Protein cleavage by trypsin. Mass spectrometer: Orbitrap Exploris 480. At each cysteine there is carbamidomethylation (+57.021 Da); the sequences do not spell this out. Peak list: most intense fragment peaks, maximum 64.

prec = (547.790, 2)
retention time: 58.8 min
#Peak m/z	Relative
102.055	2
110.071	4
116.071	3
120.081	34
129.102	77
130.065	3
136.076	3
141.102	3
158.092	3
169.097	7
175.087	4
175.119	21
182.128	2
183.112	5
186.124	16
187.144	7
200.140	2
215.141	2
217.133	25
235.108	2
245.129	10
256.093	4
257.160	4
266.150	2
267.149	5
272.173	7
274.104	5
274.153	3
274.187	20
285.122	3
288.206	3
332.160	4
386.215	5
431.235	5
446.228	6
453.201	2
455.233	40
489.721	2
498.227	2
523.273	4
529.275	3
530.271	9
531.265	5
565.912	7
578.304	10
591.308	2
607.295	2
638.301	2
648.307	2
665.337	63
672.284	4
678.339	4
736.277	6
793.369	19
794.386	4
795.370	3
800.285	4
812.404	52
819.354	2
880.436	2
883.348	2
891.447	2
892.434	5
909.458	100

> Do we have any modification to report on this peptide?
None.

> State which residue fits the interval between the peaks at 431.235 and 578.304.
The separation is 147.069, consistent with phenylalanine (F) at residue mass 147.068.

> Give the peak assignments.
909.458	y7
665.337	y5
812.404	y6
455.233	y7^2+
120.081	imm. F
217.133	int(PF-28)
175.119	y1
186.124	b2
245.129	int(PF)
578.304	y4
169.097	b2-17
446.228	y7-18^2+
431.235	y3
892.434	y7-17
332.160	int(PFS)
158.092	y1-17
266.150	b3-17
891.447	y7-18
648.307	y5-17
235.108	int(FS)

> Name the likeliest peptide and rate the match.
  GKPFSFQQR, 0.99

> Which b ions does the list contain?
b2.